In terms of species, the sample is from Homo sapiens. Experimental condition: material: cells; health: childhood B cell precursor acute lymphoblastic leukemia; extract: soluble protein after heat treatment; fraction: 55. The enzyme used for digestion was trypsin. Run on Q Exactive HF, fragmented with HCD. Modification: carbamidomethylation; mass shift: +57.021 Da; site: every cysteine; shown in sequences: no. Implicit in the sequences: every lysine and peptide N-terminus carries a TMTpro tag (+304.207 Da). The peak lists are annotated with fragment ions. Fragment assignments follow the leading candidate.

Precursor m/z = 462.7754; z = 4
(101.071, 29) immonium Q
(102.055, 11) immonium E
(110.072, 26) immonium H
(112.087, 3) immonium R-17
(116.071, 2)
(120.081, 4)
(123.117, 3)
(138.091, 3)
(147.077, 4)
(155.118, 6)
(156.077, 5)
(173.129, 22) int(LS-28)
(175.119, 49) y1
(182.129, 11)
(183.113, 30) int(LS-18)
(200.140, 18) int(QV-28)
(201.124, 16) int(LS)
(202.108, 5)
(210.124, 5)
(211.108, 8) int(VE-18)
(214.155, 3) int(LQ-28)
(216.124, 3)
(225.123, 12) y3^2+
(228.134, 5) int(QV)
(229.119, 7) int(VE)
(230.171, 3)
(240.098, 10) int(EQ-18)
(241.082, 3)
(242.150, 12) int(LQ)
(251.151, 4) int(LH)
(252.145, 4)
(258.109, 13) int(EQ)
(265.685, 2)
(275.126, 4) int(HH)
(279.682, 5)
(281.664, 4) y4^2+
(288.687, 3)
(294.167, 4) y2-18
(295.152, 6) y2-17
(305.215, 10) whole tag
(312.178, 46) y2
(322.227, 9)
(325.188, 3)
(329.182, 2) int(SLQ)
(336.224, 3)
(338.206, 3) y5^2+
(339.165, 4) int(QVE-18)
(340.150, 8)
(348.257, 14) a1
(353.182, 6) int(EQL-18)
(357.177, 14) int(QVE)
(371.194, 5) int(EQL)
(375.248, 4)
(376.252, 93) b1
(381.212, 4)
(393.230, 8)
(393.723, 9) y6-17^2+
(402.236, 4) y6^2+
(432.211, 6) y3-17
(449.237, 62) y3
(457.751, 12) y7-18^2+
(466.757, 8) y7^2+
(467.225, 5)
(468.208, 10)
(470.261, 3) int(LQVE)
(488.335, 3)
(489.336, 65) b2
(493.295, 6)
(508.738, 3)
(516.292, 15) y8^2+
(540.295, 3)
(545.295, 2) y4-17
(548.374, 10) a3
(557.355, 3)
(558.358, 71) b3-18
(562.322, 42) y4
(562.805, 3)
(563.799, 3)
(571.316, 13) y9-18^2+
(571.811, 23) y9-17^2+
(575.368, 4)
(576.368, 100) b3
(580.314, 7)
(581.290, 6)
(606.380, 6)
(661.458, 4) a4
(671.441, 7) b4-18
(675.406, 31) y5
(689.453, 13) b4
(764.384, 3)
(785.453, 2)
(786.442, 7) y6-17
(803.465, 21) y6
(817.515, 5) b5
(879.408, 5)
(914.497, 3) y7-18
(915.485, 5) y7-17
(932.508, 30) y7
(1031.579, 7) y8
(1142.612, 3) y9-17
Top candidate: ALSLQVEQLLHHR (0.99)
PTMs: only the fixed ones
Molecular formula: C76[13C]7H139N23[15N]2O22
Calculated mass: 1847.0702 Da
Precursor error: +1.2 ppm
Share of listed intensity explained: 86%
Bonds covered: 12 of 12
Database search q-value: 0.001
Source protein: Spermidine synthase (SRM, P19623)
Residues: 32-44
Protein's organism: Homo sapiens
Observed mass: 1847.072 Da
Termini: one end was not made by the enzyme